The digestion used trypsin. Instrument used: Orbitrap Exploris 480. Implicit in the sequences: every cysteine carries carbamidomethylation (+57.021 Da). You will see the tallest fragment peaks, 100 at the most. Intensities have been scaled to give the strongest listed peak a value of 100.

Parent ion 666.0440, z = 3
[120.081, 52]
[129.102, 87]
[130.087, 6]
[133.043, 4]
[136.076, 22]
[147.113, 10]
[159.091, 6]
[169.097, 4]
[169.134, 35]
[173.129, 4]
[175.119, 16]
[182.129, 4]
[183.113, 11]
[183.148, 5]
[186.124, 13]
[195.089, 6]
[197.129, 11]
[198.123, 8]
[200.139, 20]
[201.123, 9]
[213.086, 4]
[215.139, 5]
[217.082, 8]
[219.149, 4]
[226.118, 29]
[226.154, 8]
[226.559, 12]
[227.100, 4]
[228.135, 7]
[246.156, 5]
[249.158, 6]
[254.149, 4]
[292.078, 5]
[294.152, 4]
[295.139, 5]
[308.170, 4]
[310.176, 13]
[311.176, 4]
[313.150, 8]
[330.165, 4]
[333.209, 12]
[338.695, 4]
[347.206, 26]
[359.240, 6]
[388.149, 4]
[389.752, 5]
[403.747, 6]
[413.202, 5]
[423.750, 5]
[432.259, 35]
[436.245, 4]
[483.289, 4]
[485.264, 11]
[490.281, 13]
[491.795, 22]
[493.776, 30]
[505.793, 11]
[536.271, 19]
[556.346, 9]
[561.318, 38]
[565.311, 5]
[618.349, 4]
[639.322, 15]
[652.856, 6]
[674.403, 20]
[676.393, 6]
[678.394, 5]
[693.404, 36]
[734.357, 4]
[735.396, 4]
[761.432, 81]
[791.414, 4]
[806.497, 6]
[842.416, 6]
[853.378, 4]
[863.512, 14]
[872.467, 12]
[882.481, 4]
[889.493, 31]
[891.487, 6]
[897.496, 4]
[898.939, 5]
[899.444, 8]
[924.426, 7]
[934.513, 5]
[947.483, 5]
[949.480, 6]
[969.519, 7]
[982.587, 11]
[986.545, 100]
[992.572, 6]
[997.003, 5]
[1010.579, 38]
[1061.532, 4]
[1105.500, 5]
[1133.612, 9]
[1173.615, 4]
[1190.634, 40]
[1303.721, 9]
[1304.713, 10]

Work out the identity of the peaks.
120.081 [imm. F], 169.097 [b2-NH3+], 173.129 [int SI-CO], 175.119 [y1+], 183.113 [int SI-H2O], 186.124 [b2+], 195.089 [int GH], 197.129 [int TI-H2O], 198.123 [int PQ-CO], 201.123 [int SI], 215.139 [int TI], 226.118 [int PQ], 246.156 [y2+], 295.139 [int PQS-H2O], 308.170 [int GHI], 313.150 [int PQS], 338.695 [b7-NH3++], 347.206 [b7++], 359.240 [y3+], 403.747 [b8++], 423.750 [b9-NH3++], 432.259 [b9++], 436.245 [y8-H2O++], 485.264 [y9-NH3++], 490.281 [y4+], 493.776 [y9++], 505.793 [b10++], 556.346 [b6+], 561.318 [y5+], 618.349 [b12++], 652.856 [b13-H2O++], 674.403 [y6+], 693.404 [b7+], 761.432 [y7+], 863.512 [b9+], 872.467 [y8-NH3+], 889.493 [y8+], 897.496 [y17-NH3++], 934.513 [y18++], 969.519 [y9-NH3+], 982.587 [a10+], 986.545 [y9+], 992.572 [b10-H2O+], 1010.579 [b10+], 1133.612 [y10+], 1173.615 [y11-NH3+], 1190.634 [y11+], 1303.721 [y12+], 1304.713 [b13-H2O+]

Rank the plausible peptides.
* KGTIVGHIGFPQSIAMIAR (confidence 0.99)

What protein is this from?
Uncharacterized protein (Ferpe_1990, H9UEU5), residues 189 to 207.

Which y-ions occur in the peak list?
y1, y2, y3, y4, y5, y6, y7, y8, y9, y10, y11, y12 and y18.

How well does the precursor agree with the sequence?
Theoretical m/z 666.0435; mass error +0.7 ppm.

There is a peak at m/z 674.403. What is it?
Peak m/z 674.403 -> y6+: the last 6 residues (IAMIAR), charge 1+.